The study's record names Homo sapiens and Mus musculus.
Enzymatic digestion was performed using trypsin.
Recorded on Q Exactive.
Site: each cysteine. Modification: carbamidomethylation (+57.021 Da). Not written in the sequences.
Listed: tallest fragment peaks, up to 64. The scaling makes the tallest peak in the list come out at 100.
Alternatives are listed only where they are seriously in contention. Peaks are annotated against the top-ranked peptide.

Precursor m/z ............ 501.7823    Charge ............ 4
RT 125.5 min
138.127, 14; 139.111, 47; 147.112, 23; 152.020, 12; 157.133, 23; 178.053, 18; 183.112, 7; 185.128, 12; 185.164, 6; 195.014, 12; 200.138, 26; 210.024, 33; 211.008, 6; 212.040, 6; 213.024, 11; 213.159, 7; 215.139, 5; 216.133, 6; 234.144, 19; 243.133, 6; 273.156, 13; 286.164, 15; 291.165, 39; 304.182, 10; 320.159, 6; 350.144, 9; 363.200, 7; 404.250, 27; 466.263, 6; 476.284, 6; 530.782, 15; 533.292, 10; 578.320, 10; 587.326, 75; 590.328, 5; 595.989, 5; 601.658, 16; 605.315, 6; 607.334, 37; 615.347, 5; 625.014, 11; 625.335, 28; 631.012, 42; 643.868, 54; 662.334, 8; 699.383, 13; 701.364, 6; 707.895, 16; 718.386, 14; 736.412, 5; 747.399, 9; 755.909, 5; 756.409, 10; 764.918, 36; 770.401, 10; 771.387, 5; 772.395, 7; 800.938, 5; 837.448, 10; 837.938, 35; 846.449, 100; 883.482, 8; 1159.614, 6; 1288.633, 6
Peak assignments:
147.11: y1 +K
234.14: y2 +S
291.17: y3 +G
404.25: y4 +L
533.29: y5 +E
662.33: y6 +E
530.78: y9 2+ +RIE
587.33: y10 2+ +L
643.87: y11 2+ +L
707.90: y12 2+ +Q
764.92: y13 2+ +N
846.45: y14 2+ +Y
607.33: y15 3+ +K
631.01: y16 3+ +A
185.13: b2 +LA
476.28: b4 +KY
590.33: b5 +N
718.39: b6 +Q
736.41: b12 2+
800.94: b13 2+ +E
216.13: y2-H2O
273.16: y3-H2O
578.32: y10-H2O 2+
699.38: y12-NH3 2+
755.91: y13-H2O 2+
756.41: y13-NH3 2+
837.45: y14-H2O 2+
837.94: y14-NH3 2+
701.36: b6-NH3
157.13: a2
200.14: internal AK
215.14: internal IE-CO
243.13: internal IE
363.20: internal AKY
Match: LAKYNQLLRIEEELGSK, low, 50%; alternatively LAKYNQILRIEEELGSK, low, 50%